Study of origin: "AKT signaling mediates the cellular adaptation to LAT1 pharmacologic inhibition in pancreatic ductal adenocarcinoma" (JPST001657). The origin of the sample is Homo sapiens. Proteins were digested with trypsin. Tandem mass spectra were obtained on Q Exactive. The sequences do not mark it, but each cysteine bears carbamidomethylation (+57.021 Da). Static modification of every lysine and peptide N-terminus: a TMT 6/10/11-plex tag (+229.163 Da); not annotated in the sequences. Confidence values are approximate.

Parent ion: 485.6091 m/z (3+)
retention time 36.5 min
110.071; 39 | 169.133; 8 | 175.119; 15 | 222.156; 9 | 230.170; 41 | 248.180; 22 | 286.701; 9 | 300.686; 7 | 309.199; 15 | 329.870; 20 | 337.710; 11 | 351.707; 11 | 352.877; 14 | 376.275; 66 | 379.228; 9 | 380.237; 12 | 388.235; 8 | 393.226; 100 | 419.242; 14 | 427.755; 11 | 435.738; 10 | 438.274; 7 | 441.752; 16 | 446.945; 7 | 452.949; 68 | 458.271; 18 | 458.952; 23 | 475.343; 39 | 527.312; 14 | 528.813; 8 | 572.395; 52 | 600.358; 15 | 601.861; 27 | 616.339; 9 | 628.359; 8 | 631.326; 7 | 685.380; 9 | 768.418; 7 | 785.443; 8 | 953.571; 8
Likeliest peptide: RTGTGT(+79.97)PVK, probability 0.99
Modified residues: phosphorylation on T6
Monoisotopic mass: 1453.8060 Da
Matched intensity: 55%
Cleavages seen: 4 of 8
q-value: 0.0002
Peaks accounted for: 376.275 y1 +K, 475.343 y2 +V, 572.395 y3 +P, 286.701 y3²⁺, 351.707 b5²⁺, 527.312 b3-NH3, 628.359 b4-NH3, 685.380 b5-NH3, 785.443 b6-H3PO4, 393.226 b6-H3PO4²⁺, 441.752 b7-H3PO4²⁺, 452.949 parent-H3PO4³⁺, 230.170 intact tag